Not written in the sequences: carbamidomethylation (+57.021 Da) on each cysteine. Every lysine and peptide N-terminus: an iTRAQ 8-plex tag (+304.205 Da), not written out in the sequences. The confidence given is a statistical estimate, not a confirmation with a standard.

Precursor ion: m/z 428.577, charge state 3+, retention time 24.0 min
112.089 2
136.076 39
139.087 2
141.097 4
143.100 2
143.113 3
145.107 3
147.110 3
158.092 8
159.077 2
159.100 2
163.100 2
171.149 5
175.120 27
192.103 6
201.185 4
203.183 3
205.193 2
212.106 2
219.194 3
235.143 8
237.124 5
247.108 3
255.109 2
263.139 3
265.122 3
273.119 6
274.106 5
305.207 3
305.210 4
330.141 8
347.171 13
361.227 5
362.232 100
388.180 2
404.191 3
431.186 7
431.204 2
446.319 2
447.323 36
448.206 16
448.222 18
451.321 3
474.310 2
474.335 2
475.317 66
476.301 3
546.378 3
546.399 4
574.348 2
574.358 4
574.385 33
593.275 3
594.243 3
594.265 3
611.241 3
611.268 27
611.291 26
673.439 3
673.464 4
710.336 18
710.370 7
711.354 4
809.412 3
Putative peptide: GIVVYTGDR
How sure: 99%
Other possibilities: none found
PTMs: only the fixed ones | Elemental formula: C50[13C]7H94N15[15N]O17 | Calculated monoisotopic mass: 1282.7188 Da | Matched intensity: 73% | Bonds covered: 7 of 8 | Source protein: Sodium/potassium-transporting ATPase subunit alpha (ATP1A1, A0ABI8A2Q4) | Residues: 286-294
Fragment matches:
- 362.232: b_1
- 475.317: b_2
- 136.076: immonium Y
- 447.323: a_2
- 574.385: b_3
- 611.268: y_5
- 175.120: y_1
- 448.222: y_4
- 710.336: y_6
- 347.171: y_3
- 158.092: y_1-NH3
- 330.141: y_3-NH3
- 235.143: internal-VY-CO
- 431.186: y_4-NH3
- 273.119: y_2-NH3
- 305.210: tag ion
- 546.399: a_3
- 673.464: b_4
- 594.243: y_5-NH3
- 263.139: internal-VY
- 593.275: y_5-H2O
- 809.412: y_7
- 159.077: internal-TG

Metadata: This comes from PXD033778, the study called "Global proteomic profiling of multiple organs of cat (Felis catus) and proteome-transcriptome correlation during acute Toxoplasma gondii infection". The sample was prepared from Felis catus. Recorded for this sample: time: 7 days post-infection. The protein sample was treated with trypsin for digestion. Data were collected on TripleTOF 5600.